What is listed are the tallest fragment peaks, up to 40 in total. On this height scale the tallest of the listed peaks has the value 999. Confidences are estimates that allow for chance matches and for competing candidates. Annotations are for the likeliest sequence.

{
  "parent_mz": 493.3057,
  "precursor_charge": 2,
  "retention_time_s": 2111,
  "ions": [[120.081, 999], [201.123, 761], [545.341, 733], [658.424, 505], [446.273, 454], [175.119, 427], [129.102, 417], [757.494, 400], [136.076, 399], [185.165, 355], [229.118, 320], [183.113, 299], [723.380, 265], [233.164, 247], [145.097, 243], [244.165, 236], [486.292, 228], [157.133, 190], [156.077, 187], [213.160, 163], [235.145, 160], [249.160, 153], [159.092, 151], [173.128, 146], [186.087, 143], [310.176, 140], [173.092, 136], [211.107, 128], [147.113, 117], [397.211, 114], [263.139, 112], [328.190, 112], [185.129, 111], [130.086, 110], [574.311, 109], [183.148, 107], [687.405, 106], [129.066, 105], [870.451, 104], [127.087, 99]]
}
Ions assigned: {"201.12": "a2", "545.34": "y5", "658.42": "y6", "446.27": "y4", "175.12": "y1", "757.49": "y7", "229.12": "b2", "310.18": "b3-18", "211.11": "b2-18", "328.19": "b3"}
Candidates, best first:
1. EVVIVSAIR - 0.99
PTMs: none
Elemental formula: C44H80N12O13
Theoretical neutral mass: 984.5968 Da
Precursor mass error: +0.1 ppm
Share of listed intensity explained: 39%
Bonds covered: 5 of 8
Specificity: one end was not made by the enzyme
Order taken from the database: E1-V2, S6-I8

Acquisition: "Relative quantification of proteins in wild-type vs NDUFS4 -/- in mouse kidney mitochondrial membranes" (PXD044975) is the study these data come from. The sample was prepared from Mus musculus. The study examines how loss of complex I subunit NDUFS4, in a mouse model of Leigh syndrome, affects complex I structure, assembly and function. This dataset gives label-free relative quantification of proteins in kidney mitochondrial membranes from wild-type and ndufs4 knockout littermates, with repeated injections of one sample per genotype. Digestion enzyme: trypsin. Peptides were fragmented with HCD and the spectra were recorded on Q Exactive HF.